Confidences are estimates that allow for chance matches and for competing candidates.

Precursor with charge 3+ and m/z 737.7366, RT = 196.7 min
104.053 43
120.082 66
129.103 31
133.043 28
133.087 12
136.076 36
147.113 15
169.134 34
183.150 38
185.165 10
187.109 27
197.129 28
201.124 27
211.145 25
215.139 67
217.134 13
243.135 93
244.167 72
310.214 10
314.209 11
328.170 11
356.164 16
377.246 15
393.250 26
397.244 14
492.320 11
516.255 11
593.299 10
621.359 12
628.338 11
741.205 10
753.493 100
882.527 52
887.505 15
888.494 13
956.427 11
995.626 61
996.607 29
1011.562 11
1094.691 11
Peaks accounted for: {"147.11": "y1 +K", "244.17": "y2 +P", "753.49": "y7", "377.25": "y7²⁺", "882.53": "y8 +E", "995.63": "y9 +I", "1094.69": "y10 +V", "243.14": "b2 +EI", "129.10": "y1-H2O", "356.16": "b3-H2O", "215.14": "a2", "169.13": "int(PV-CO)", "183.15": "int(PI-CO)", "187.11": "int(VS)", "197.13": "int(PV)", "201.12": "int(SI)", "211.15": "int(PI)", "310.21": "int(PIV)", "328.17": "int(MPV)", "397.24": "int(PIVS)", "104.05": "imm M", "133.04": "imm C(cam)"}
Peptide call: EIMPVSTQAC[Carbamidomethyl]VIEPIVSIPK
Posterior probability: 0.90
PTMs: carbamidomethylation on C10 | Calculated monoisotopic mass: 2210.1691 Da | Mass error: +8.5 ppm | Share of listed intensity explained: 72% | Organism: Homo sapiens | Neutral mass: 2210.188 Da

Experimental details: The sample comes from Homo sapiens. Recorded for this sample: material: colorectal tissue, microdissected cells (FFPE); clinical group: adenoma. Cleaved with trypsin. Ions fragmented via HCD.